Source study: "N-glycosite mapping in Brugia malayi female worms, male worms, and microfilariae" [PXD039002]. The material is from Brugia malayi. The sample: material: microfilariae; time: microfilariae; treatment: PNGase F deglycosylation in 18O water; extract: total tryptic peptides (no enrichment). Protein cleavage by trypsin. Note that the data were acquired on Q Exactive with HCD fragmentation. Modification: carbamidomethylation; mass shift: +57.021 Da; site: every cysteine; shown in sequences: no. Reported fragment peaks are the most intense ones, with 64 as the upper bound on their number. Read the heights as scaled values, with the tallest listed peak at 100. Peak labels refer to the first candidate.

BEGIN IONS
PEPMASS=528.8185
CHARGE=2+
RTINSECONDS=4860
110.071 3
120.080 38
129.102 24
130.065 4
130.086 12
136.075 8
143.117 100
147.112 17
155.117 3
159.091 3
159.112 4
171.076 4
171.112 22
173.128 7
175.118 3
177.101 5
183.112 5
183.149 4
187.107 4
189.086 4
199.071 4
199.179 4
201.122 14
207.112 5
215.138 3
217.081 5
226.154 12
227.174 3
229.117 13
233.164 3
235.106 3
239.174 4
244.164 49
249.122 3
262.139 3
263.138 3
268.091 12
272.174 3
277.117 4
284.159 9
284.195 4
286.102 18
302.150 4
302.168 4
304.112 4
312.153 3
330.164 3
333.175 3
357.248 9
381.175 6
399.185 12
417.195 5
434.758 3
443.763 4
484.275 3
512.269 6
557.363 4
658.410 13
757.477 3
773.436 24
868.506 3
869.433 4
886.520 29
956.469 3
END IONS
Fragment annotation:
  147.112 y1 +K
  244.164 y2 +P
  357.248 y3 +L
  557.363 y5 +SI
  658.410 y6 +T
  773.436 y7 +D
  886.520 y8 +L
  443.763 y8++
  171.112 b2 +GI
  284.195 b3 +L
  129.102 y1-H2O
  130.086 y1-NH3
  226.154 y2-H2O
  868.506 y8-H2O
  434.758 y8-H2O++
  143.117 a2
  171.076 internal TS-H2O
  173.128 internal SI-CO
  183.112 internal SI-H2O
  189.086 internal TS
  199.071 internal DT-H2O
  199.179 internal IL-CO
  201.122 internal SI
  217.081 internal DT
  227.174 internal IL
  229.117 internal LD
  284.159 internal TSI-H2O
  286.102 internal DTS-H2O
  302.168 internal TSI
  304.112 internal DTS
  312.153 internal LDT-H2O
  330.164 internal LDT
  417.195 internal LDTS
Possible sequences:
* GILDTSILPK	99%
Chemical formula: C48H85N11O15
Monoisotopic mass: 1055.6227 Da
Intensity explained: 72%
Backbone bonds with an ion: 7 of 9
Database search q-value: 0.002
Residues the ladder does not order: G1-I2, S6-I7